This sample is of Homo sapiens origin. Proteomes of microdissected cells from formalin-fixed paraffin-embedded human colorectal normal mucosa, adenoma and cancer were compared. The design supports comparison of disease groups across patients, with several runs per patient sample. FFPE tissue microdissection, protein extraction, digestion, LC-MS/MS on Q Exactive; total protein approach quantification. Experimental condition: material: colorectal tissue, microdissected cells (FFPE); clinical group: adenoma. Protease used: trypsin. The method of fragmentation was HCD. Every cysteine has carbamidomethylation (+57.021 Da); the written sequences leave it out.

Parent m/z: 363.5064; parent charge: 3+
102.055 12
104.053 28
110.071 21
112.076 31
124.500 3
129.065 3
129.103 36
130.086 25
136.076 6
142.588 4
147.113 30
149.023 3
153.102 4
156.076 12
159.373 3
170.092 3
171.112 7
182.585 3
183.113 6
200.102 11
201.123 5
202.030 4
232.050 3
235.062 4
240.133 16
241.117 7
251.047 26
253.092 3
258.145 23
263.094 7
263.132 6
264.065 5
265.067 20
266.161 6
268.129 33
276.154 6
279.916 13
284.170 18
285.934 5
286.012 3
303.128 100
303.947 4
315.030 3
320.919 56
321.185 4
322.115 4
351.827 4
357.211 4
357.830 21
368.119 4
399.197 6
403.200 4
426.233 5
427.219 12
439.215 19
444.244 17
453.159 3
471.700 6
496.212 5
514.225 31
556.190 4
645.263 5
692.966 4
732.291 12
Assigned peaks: y1 +K at 147.113, y2 +H at 284.170, y2²⁺ at 142.588, y3 +D at 399.197, y3²⁺ at 200.102, y4 +D at 514.225, y5 +M at 645.263, y6 +S at 732.291, b2 +KE at 258.145, b3 +V at 357.211, b4 +S at 444.244, b8²⁺ at 471.700, y1-H2O at 129.103, y1-NH3 at 130.086, y2-H2O at 266.161, y4-H2O at 496.212, b2-H2O at 240.133, b2-NH3 at 241.117, b4-H2O at 426.233, b4-NH3 at 427.219, precursor-NH3³⁺ at 357.830, int(DDH) at 368.119, Imm-E at 102.055, Imm-M at 104.053, Imm-H at 110.071
Shortlist: {"KEVSMDDHK": "99%"}
Modified residues: none
Precursor error: +0.5 ppm
Species: Homo sapiens
Measured neutral mass: 1087.497 Da
Order not fixed by the main ion series: K1-E2